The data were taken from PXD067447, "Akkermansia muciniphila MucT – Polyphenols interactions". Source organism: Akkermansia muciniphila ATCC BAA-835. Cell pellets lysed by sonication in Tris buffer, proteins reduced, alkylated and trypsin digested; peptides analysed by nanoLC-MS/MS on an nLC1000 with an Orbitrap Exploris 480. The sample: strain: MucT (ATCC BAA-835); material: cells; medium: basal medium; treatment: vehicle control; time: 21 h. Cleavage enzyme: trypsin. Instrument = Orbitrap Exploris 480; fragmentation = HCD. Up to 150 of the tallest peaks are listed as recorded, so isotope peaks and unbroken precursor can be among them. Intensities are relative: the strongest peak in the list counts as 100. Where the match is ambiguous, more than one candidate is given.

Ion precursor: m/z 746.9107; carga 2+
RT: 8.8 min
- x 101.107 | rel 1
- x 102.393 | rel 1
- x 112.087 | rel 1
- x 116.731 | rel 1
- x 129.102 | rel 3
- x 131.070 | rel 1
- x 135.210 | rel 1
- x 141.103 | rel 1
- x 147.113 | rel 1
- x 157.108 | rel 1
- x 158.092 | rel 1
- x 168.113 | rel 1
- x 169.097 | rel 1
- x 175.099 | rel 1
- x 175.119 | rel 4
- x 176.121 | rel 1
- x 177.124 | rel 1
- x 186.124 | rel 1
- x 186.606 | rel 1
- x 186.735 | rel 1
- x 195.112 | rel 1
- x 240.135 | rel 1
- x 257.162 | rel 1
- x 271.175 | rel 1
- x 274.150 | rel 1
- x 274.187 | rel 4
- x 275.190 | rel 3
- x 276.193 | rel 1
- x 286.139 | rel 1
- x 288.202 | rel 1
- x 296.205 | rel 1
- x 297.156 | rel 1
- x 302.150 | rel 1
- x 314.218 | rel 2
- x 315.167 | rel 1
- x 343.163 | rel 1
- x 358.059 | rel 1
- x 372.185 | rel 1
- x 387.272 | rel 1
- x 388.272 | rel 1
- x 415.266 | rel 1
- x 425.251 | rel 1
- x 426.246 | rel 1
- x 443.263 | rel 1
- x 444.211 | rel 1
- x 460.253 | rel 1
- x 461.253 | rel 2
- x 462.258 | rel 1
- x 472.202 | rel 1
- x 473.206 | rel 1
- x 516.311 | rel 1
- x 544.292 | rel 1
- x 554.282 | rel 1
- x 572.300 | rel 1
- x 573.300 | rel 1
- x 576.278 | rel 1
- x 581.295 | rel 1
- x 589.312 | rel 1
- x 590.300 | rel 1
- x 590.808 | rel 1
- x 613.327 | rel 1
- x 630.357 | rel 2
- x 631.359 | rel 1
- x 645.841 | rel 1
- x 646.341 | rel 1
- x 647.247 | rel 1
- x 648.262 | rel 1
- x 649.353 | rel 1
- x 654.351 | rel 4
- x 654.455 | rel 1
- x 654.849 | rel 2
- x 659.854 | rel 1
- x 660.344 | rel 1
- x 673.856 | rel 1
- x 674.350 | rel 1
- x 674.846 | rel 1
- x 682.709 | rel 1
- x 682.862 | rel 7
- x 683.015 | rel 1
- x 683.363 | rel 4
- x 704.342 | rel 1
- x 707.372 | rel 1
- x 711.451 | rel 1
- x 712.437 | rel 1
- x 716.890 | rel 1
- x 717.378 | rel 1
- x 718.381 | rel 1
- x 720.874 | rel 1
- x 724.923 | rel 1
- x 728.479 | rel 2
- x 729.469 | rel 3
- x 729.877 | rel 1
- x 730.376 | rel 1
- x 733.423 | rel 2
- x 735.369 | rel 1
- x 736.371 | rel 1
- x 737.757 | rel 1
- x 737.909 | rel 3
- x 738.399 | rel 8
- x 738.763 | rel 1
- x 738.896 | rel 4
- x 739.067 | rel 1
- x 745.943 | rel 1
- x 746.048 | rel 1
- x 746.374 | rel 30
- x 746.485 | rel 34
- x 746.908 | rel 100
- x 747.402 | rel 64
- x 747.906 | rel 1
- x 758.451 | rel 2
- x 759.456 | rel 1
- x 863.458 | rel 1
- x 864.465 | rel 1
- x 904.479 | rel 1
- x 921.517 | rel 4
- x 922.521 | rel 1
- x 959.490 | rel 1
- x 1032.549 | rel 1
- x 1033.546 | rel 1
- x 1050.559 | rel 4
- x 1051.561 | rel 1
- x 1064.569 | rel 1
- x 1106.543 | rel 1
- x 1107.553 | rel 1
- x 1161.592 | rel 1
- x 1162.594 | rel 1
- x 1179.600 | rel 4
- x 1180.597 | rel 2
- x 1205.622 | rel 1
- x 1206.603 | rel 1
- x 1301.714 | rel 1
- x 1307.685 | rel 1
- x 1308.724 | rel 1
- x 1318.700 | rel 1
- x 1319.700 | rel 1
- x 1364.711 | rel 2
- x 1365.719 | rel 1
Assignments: 746.908 [prec^2]; 738.399 [prec-17^2]; 682.862 [y11^2]; 1179.600 [y9]; 1050.559 [y8]; 175.119 [y1]; 738.896 [prec-17^2 13C]; 921.517 [y7]; 654.351 [y10^2]; 683.363 [y11^2 13C]; 737.909 [prec-18^2]; 758.451 [y6]; 1364.711 [y11]; 630.357 [y5]; 654.849 [y10^2 13C]; 1180.597 [y9 13C]; 314.218 [b3]; 572.300 [b5]; 425.251 [b4-18]; 1051.561 [y8 13C]; 735.369 [b6]; 922.521 [y7 13C]; 1318.700 [b11]; 387.272 [y3]; 1365.719 [y11 13C]; 186.124 [b2]; 863.458 [b7]; 443.263 [b4]; 590.300 [y9^2]; 759.456 [y6 13C]; 1106.543 [b9]; 176.121 [y1 13C]; 1307.685 [y10]; 288.202 [y2]; 1319.700 [b11 13C]; 516.311 [y4]; 1205.622 [b10]; 645.841 [y10-17^2]; 674.350 [y11-17^2]; 673.856 [y11-18^2]; 297.156 [internal GKE-18]; 573.300 [b5 13C]; 1161.592 [y9-18]; 659.854 [b11^2]; 1162.594 [y9-18 13C]; 315.167 [internal GKE]; 101.107 [a1]; 864.465 [b7 13C]; 581.295 [y9-18^2]; 631.359 [y5 13C]; 646.341 [y10-17^2 13C]; 1107.553 [b9 13C]; 707.372 [a6]; 271.175 [y2-17]; 444.211 [internal GKEE]; 736.371 [b6 13C]; 959.490 [b8-18]; 169.097 [b2-17]; 158.092 [y1-17]; 674.846 [y11-17^2 13C]; 904.479 [y7-17]; 372.185 [internal KNE]; 1033.546 [y8-17]; 1032.549 [y8-18]; 296.205 [b3-18]; 388.272 [y3 13C]; 168.113 [b2-18]; 112.087 [imm(R-17)]; 177.124 [y1 13C2]; 613.327 [y5-17]; 415.266 [a4]; 343.163 [internal NEV]; 157.108 [y1-18]
Top candidate: KGKEEYKNEVLR
Confidence: 0.99
Formula: C65H109N19O21
Monoisotopic mass: 1491.8045 Da
Precursor mass error: +1.5 ppm
Share of listed intensity explained: 53%
Backbone bonds with an ion: 11 of 11
Neutral mass: 1491.807 Da